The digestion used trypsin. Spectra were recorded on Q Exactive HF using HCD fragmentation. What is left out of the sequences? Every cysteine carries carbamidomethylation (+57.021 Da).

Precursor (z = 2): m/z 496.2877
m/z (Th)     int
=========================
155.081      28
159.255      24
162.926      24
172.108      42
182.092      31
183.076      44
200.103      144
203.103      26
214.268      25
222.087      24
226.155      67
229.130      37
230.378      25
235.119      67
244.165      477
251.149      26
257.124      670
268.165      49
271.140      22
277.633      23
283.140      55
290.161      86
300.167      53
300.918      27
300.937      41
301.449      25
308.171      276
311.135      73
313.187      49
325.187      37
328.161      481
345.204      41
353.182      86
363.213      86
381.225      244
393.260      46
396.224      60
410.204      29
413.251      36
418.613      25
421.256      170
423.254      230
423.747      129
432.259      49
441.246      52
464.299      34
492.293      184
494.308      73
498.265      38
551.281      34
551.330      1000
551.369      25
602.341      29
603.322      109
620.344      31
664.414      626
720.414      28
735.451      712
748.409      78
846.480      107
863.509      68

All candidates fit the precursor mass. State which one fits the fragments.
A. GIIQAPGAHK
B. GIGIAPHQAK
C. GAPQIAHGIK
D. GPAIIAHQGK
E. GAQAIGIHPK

Which one? E, GAQAIGIHPK. The counts of b and y ions that match are 0 for A, 0 for B, 2 for C, 1 for D and 13 for E.

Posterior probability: 99%
Peak annotations:
ion	m/z
AQ-CO internal	172.11
AQ internal	200.10
y2-H2O	226.16
a3	229.13
HP internal	235.12
y2	244.17
IH internal	251.15
b3	257.12
AQA internal	271.14
a4	300.17
GIH internal	308.17
b4-NH3	311.14
QAI internal	313.19
b4	328.16
y3-H2O	363.21
y3	381.23
a5	413.25
IGIH internal	421.26
y8-NH3^2	423.75
y8^2	432.26
b5	441.25
y4	494.31
b6	498.27
y5	551.33
y6	664.41
a8	720.41
y7	735.45
b8	748.41
y8-NH3	846.48
y8	863.51